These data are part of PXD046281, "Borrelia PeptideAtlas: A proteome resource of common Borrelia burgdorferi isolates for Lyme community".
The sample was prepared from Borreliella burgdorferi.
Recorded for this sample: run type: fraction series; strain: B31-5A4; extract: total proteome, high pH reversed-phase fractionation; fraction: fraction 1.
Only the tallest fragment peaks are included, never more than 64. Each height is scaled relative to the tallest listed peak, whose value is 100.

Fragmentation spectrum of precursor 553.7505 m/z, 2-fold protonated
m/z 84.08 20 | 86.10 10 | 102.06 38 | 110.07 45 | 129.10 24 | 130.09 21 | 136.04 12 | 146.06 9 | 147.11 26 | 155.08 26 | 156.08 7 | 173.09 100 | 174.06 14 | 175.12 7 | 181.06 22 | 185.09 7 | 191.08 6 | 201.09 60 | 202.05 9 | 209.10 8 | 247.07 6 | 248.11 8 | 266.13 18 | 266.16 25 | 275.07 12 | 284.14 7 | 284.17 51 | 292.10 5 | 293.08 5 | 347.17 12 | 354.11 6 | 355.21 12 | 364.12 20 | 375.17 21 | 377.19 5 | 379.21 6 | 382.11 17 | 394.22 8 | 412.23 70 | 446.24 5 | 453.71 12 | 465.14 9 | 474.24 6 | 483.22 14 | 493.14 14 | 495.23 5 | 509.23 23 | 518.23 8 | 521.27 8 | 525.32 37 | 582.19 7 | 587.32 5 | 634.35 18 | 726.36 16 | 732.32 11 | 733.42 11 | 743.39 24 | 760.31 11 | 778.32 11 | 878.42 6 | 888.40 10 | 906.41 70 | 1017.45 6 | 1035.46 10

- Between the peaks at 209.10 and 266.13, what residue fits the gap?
  Gap: 57.03 | Match: glycine (G) | Residue mass: 57.02

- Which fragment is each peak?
    147.11 y1+ +K
  726.36 y6+
  1035.46 y9+ +HGD
  518.23 y9++
  209.10 b2+ +AH
  266.13 b3+ +G
  760.31 b7+
  129.10 y1-H2O+
  130.09 y1-NH3+
  743.39 y7-H3PO4+
  1017.45 y9-H2O+
  509.23 y9-H2O++
  248.11 b3-H2O+
  732.32 a7+
  382.11 int(DVS(ph))
  84.08 K-NH3 immonium
  86.10 L/I immonium
  102.06 E immonium
  110.07 H immonium

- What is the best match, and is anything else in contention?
    AHGDVS(ph)LAEK - 99%

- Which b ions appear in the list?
  b2, b3 and b7.

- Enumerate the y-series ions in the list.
  y1, y6 and y9.